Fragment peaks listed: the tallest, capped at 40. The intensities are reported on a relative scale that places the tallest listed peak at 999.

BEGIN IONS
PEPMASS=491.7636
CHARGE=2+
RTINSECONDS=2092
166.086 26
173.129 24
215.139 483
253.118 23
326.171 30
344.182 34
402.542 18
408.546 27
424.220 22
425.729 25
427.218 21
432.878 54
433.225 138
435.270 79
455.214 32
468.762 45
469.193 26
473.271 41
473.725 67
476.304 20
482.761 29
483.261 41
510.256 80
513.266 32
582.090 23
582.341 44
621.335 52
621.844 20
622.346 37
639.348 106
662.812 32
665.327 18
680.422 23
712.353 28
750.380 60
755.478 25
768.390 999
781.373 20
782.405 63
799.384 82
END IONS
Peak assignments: y2 215.14 | y3 344.18 | y7 782.41 | b6 639.35 | b7 768.39 | b8(2+) 433.23 | y3-18 326.17 | b6-18 621.34 | b7-18 750.38 | b8-18(2+) 424.22 | a2 173.13 | parent-18(2+) 482.76
Peptide matches:
1. SLSHTIEPV, 0.99
Mods: none | Molecular formula: C43H71N11O15 | Bonds covered: 4 of 8 | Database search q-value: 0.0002 | From protein: Germinal-center associated nuclear protein (MCM3AP, O60318) | Position in protein: 1910-1918 | Taxon: Homo sapiens | Neutral mass: 981.513 Da

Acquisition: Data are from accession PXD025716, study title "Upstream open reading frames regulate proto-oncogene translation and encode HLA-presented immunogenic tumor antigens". The origin of the sample is Homo sapiens. Immunopeptidome study searching for HLA class I ligands derived from upstream open reading frames (uORFs) in malignant and benign tissues to find tumor-associated antigens. This deposit holds only benign CD34-enriched hematopoietic progenitor cells from five donors, each measured in 3 to 5 technical replicate injections. The sample: material: CD34-enriched hematopoietic progenitor cells from mobilized blood; clinical group: benign (no hematological malignancy); extract: HLA class I peptides (W6/32 immunoaffinity); method: nano-LC-MS/MS, Orbitrap Fusion Lumos, CID, positive. No protease was used to prepare these peptides. Peptides were fragmented with CID.